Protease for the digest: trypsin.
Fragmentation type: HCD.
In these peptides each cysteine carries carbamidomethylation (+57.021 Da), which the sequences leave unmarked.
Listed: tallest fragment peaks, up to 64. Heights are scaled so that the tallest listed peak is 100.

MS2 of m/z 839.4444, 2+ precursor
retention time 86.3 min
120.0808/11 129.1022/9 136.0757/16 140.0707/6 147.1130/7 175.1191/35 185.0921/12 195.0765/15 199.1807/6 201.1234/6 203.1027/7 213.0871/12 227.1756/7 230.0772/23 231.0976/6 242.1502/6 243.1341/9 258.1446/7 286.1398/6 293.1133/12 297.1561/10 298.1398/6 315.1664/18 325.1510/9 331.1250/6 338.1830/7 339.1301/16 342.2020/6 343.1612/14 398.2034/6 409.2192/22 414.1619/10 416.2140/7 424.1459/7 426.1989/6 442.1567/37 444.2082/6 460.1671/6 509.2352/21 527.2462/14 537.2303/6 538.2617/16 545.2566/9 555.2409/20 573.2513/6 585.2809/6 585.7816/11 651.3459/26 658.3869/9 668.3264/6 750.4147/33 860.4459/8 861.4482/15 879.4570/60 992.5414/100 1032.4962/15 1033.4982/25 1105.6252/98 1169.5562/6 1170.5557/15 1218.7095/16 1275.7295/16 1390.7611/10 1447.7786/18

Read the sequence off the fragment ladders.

The precursor is at m/z 839.4444, its charge is 2+, and its neutral mass is 1676.874 Da.

y series, read from the C-terminus, starting from water plus a proton (19.018):
y1 175.1191: +156.1013 = R
y2 338.1830: +163.0639 = Y
y3 409.2192: +71.0362 = A
y4 538.2617: +129.0425 = E
y5 651.3459: +113.0842 = L/I
y6 750.4147: +99.0688 = V
y7 879.4570: +129.0423 = E
y8 992.5414: +113.0844 = L/I
y9 1105.6252: +113.0838 = L/I
y10 1218.7095: +113.0843 = L/I
y11 1275.7295: +57.0200 = G
y12 1390.7611: +115.0316 = possibly D
y13 1447.7786: +57.0175 = G
Step from the last y ion to MH+: 230.10 = a gap that could be E + T, or M + V

b-ion ladder, read starting at the N-terminus, from a single proton (1.007):
b2 231.0976: +230.0903 = a gap that could be E + T, or M + V
b? 460.1671: +229.0695 = a gap that could be D + N
b? 573.2513: +113.0842 = L/I

Combined: (230.0903 Da)G(115.0316 Da)GLLLEVLEAYR. These steps give only the mass of each gap. L = Leu or Ile.

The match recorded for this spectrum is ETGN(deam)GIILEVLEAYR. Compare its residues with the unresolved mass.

Gap 230.0903 -> ET (230.090)
Gap 115.0316 -> N(deam) (115.027)
The whole peptide comes to 1676.862 Da, against 1676.874 measured.

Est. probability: 99%
Fragment annotation:
y1 175.12
y2 338.18
y3 409.22
y4 538.26
y5 651.35
y6 750.41
y7 879.46
y8 992.54
y9 1105.63
y10 1218.71
y11 1275.73
y12 1390.76
y13 1447.78
b2 231.10
b5 460.17
b6 573.25
y7-H2O 861.45
b2-H2O 213.09
b5-H2O 442.16
b6-H2O 555.24
b7-H2O 668.33
a2 203.10
a6 545.26
int. II-CO 199.18
int. II 227.18
int. GN(deam)G 230.08
int. LE 243.13
int. N(deam)GI 286.14
int. TGN(deam)G 331.13
int. LEV 342.20
int. GN(deam)GI 343.16
immonium Y 136.08